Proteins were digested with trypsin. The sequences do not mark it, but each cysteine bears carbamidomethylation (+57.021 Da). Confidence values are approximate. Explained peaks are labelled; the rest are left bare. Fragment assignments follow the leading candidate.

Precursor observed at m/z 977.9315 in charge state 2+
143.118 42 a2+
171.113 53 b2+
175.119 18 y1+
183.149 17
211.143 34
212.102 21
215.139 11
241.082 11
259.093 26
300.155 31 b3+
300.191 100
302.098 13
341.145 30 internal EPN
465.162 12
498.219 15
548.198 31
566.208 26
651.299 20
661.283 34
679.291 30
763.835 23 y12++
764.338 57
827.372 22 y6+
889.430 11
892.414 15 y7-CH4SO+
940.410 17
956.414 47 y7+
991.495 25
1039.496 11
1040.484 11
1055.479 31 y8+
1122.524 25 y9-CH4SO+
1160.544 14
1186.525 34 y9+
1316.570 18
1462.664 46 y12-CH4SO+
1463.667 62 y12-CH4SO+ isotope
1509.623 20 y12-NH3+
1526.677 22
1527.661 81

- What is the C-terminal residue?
  R, that is, arginine.

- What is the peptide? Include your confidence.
  AVEEPNEMVENDM[Oxidation]YLR, almost certain

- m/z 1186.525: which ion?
  The m/z 1186.525 peak is y9+, meaning the last 9 residues (MVENDMYLR), charge 1+.

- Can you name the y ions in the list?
  y1, y6, y7, y8, y9 and y12.

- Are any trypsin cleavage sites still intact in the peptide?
  No missed sites.

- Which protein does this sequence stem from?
  Uncharacterized protein (SMACR_05937, A0A8S8ZE80), residues 303 to 318.